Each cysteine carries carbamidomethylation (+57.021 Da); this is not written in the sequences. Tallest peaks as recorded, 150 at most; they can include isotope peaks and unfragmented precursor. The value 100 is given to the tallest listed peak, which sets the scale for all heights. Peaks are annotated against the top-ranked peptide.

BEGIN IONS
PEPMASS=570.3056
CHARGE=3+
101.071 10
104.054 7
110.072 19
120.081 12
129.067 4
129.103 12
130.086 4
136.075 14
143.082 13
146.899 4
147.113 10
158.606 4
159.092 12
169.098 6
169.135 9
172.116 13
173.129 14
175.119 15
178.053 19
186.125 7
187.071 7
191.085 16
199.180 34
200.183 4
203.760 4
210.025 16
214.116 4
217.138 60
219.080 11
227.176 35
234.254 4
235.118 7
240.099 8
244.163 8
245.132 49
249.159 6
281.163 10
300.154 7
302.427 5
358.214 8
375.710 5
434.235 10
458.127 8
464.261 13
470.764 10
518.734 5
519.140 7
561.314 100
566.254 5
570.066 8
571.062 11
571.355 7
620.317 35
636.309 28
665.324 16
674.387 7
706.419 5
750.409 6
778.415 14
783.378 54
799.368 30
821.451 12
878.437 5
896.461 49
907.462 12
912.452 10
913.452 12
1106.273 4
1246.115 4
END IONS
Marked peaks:
175.119 → y1
464.261 → y4
561.314 → y5
281.163 → y5^2
674.387 → y6
300.154 → b3
566.254 → b5
665.324 → b6
778.415 → b7
907.462 → b8
750.409 → a7
101.071 → imm. Q
110.072 → imm. H
120.081 → imm. F
Top hit: IGEHEVIEQLPAAFR [confident, 99%]
Elemental formula: C77H121N21O23
Precursor error: +0.3 ppm
Cleavages seen: 9 of 14
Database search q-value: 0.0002
Order taken from the database: I1-E3, H4-E5, A12-F14

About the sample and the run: enzyme=trypsin. Acquisition was done on Orbitrap Fusion. Note that fragments of known charge are reported as if singly charged.